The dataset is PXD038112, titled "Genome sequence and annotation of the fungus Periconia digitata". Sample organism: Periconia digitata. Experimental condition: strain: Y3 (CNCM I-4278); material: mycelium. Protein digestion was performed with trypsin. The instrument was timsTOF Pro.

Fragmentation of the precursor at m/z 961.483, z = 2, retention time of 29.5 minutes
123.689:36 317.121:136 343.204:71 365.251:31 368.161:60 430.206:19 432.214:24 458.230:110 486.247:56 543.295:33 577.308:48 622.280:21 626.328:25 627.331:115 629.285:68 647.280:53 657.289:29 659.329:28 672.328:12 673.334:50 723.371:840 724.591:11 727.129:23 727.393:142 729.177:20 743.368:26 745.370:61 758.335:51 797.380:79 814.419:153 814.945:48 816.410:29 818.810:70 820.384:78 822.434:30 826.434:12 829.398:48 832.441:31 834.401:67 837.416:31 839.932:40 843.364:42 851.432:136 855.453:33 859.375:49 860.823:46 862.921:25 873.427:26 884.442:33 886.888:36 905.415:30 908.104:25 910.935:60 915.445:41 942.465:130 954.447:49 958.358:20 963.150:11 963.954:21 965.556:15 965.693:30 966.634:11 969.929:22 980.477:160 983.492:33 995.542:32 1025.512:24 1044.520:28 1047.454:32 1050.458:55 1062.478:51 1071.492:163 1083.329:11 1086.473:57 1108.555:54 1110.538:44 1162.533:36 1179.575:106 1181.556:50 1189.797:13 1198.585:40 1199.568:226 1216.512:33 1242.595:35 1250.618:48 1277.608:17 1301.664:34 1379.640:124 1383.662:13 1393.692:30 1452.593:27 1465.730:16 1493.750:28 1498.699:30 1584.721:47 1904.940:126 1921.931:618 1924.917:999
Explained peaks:
mz,ion
343.204,y3
430.206,b4
458.230,y4
543.295,b5
626.328,y6
672.328,b6
723.371,y7
743.368,b7
797.380,b8-NH3
814.419,b8
834.401,y8-NH3
851.432,y8
942.465,b9
980.477,y9
1108.555,y10
1162.533,y11-NH3
1179.575,y11
1181.556,b11-H2O
1199.568,b11
1250.618,y12
1379.640,y13
1393.692,b13
1921.931,prec
Candidates:
* NMALLEAAQEQPPADPAR (90%)
Chemical formula: C81H132N24O28S
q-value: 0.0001
Observed mass: 1920.951 Da